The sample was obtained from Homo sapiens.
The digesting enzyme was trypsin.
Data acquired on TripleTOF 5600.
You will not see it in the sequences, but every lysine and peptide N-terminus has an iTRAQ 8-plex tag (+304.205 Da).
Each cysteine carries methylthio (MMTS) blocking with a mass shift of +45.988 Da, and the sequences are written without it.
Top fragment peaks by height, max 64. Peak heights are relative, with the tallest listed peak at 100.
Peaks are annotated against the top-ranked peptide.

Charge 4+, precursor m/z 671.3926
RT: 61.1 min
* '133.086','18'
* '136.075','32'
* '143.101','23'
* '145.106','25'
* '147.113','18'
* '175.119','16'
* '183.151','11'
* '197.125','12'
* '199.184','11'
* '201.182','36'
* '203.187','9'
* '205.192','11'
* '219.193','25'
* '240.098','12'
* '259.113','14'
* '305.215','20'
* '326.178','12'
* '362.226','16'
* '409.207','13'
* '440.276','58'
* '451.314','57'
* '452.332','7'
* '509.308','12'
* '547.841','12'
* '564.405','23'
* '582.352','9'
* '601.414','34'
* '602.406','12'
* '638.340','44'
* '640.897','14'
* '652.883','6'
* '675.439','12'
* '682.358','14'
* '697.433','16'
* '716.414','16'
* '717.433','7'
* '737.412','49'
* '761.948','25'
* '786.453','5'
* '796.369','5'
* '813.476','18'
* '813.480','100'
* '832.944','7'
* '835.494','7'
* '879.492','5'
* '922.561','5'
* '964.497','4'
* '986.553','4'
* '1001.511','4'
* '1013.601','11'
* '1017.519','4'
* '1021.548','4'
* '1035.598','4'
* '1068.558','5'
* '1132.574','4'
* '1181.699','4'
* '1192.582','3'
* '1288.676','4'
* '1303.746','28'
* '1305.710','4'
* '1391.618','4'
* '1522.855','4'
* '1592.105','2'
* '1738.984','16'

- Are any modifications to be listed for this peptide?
  Modifications to report: none.

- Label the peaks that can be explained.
  813.480 y7, 601.414 y5, 761.948 b8++, 305.215 tag ion, 1738.984 b10-H2O, 175.119 y1, 697.433 b7++, 640.897 b6++, 547.841 b4++, 1013.601 y9, 582.352 b5-H2O++, 835.494 b9++, 786.453 y14-NH3++, 1181.699 b5

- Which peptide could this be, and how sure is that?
  EKLDSVIEFSIPDSLLIR (prob. 99%)

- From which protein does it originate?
  Adenylate kinase 2, mitochondrial (AK2, P54819), residues 120 to 137.